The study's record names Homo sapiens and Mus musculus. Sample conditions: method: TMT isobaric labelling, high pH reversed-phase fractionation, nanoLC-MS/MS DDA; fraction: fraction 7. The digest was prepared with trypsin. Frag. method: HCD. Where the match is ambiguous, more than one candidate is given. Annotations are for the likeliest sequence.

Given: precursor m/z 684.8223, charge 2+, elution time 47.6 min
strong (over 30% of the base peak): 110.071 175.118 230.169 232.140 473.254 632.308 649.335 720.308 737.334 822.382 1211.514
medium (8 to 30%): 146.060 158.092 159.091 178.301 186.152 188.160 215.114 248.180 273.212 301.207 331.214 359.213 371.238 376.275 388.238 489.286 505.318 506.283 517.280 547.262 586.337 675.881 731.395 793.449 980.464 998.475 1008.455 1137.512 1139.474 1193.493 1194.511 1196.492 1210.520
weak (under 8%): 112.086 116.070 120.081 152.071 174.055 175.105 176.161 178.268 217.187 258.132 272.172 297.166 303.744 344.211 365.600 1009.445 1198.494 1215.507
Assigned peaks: [(112.086, "immonium R-NH3"), (158.092, "y1-NH3"), (159.091, "immonium W"), (175.118, "y1"), (215.114, "y2-NH3"), (230.169, "whole tag"), (232.140, "y2"), (273.212, "a1"), (301.207, "b1"), (388.238, "b2"), (489.286, "a3"), (517.280, "b3"), (547.262, "y4"), (632.308, "b4"), (720.308, "y5-NH3"), (737.334, "y5"), (822.382, "b5"), (980.464, "a6"), (1008.455, "b6"), (1137.512, "b7")]
Top candidate: (tmt)-ASEDW(kyn)WEGR 90%
Mass error: -0.6 ppm; Share of listed intensity explained: 54%; Bond coverage: 8 of 8; Measured neutral mass: 1367.630 Da